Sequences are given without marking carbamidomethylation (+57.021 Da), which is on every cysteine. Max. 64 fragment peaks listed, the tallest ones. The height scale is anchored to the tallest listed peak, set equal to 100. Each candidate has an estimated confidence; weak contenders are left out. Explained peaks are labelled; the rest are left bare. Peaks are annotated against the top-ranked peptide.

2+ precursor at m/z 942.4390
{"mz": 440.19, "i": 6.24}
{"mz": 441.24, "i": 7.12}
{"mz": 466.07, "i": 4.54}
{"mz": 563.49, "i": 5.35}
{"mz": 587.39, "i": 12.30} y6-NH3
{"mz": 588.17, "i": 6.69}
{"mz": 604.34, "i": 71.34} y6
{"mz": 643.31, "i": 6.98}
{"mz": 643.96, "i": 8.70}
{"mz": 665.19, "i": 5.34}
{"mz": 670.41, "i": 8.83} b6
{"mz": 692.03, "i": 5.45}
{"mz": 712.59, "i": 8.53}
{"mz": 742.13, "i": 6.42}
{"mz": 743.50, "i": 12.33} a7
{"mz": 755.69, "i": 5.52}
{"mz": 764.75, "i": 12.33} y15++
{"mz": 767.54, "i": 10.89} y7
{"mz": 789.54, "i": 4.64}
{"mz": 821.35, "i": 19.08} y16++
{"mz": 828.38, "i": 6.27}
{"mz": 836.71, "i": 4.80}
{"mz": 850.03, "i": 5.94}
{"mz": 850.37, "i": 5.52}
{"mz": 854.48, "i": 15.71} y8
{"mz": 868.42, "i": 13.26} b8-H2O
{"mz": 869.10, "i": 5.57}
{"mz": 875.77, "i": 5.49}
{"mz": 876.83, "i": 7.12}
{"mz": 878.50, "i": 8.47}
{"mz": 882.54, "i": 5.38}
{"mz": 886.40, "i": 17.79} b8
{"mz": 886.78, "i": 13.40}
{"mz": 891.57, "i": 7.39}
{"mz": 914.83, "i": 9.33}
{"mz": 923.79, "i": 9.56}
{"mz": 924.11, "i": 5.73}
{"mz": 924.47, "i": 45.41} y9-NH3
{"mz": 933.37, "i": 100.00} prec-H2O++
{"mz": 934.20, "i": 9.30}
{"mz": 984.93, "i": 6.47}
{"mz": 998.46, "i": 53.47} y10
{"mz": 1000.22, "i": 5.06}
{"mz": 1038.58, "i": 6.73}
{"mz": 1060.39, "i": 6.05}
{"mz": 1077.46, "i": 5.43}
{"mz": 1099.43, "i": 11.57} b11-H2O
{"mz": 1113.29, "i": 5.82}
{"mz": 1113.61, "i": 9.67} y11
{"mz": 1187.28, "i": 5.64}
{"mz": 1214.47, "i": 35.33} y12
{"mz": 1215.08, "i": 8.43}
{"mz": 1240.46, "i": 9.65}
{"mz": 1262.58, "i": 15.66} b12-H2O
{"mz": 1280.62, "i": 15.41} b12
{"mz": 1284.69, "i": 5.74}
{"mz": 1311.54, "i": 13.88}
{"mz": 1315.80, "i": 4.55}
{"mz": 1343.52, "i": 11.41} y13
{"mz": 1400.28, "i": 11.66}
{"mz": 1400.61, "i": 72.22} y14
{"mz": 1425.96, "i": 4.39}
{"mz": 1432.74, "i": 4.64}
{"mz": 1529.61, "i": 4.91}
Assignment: ELLKGETDGSSYPSGGMR, probability 0.99
Modified residues: none; Chemical formula: C78H126N22O30S; Theoretical neutral mass: 1882.8731 Da; Explained intensity: 65%; Bonds covered: 10 of 17; From protein: GS catalytic domain-containing protein (AB1Y20_014018, A0AB34II45); Protein's organism: Prymnesium parvum; Observed mass: 1882.863 Da; Order not fixed by the main ion series: E1-L2, G9-S10, P13-R18

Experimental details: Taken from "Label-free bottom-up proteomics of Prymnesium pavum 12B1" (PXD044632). Origin (species): Prymnesium parvum. Sample conditions: strain: 12B1; material: lyophilized cell pellet; extract: tryptic peptides (urea/SDS lysate). Peptides were generated by digestion with trypsin. Setup: Orbitrap Fusion, CID. Fragment masses are of low resolution, good to about 0.5 m/z.